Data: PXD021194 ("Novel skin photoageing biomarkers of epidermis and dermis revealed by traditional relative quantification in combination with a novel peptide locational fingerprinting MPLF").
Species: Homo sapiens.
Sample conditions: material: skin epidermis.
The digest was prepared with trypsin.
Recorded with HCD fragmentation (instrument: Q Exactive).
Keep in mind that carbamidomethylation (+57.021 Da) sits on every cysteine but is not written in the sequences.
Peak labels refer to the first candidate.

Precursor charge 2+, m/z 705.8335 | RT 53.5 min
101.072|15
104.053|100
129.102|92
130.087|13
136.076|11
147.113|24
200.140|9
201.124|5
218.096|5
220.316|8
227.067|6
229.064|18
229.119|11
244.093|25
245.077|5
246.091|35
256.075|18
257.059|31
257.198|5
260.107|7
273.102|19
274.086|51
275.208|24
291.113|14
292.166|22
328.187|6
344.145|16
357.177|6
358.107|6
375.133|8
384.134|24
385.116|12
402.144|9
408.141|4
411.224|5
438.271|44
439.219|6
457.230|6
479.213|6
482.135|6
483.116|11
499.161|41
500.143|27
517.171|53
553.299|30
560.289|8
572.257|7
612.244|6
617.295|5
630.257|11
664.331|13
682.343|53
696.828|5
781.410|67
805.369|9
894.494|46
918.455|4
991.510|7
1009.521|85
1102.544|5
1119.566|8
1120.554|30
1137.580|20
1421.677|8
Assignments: -
Ranking: unidentified
Measured neutral mass: 1409.652 Da